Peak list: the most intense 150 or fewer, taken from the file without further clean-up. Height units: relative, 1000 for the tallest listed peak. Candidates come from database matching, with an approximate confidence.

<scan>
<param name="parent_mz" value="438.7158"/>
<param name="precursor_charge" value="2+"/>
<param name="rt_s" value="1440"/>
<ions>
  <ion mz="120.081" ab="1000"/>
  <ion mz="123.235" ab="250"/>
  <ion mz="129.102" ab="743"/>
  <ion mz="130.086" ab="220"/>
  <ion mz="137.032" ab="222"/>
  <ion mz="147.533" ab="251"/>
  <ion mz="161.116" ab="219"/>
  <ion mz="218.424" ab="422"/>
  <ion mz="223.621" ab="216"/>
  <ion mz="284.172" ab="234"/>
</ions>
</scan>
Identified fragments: 129.102 [y1-H2O] | 130.086 [y1-NH3] | 284.172 [y2]
ID: KSEM[Oxidation]THK, 45%
Precursor neutral mass: 875.417 Da

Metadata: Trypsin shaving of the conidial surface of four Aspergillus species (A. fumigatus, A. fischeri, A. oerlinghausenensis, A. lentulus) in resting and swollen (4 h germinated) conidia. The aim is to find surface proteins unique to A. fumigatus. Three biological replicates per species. Experimental condition: material: conidial surface peptides (trypsin shaving); medium: potato dextrose agar. Digest: trypsin. Instrument for these spectra: Q Exactive HF.